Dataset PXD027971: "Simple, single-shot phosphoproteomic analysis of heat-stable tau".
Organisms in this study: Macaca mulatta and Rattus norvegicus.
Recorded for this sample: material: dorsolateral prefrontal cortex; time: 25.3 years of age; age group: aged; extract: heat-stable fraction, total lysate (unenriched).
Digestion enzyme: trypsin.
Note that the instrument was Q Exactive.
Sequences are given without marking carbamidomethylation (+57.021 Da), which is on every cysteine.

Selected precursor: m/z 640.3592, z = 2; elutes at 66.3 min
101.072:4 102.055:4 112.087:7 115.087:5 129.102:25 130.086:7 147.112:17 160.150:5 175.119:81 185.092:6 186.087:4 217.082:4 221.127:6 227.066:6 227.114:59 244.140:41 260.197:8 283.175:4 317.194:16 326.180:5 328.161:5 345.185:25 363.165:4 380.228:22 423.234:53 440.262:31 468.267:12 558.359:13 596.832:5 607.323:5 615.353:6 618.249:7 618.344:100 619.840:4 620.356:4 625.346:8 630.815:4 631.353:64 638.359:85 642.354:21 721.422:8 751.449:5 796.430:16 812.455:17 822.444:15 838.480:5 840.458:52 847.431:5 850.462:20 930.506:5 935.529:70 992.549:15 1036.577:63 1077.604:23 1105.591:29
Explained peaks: [(175.12, "y1 +R"), (440.26, "y4 +PPA"), (638.36, "y6 +PT"), (751.45, "y7 +L"), (838.48, "y8 +S"), (935.53, "y9 +P"), (468.27, "y9(2+)"), (1036.58, "y10 +T"), (596.83, "y11(2+) +R"), (244.14, "b2 +SR"), (345.19, "b3 +T"), (642.35, "b6 +PSL"), (840.46, "b8 +PT"), (1105.59, "b11 +PPA"), (326.18, "y3-NH3"), (423.23, "y4-NH3"), (620.36, "y6-H2O"), (227.11, "b2-NH3"), (328.16, "b3-NH3"), (822.44, "b8-H2O"), (317.19, "a3"), (812.46, "a8"), (1077.60, "a11"), (631.35, "parent-H2O(2+)"), (185.09, "internal PS"), (112.09, "imm. R-NH3")]
Putative peptide: SRTPSLPTPPAR [confident]
Modifications: none | Calculated monoisotopic mass: 1278.7044 Da | Bond coverage: 8 of 11 | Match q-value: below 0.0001 | Species: Macaca mulatta | Neutral mass: 1278.704 Da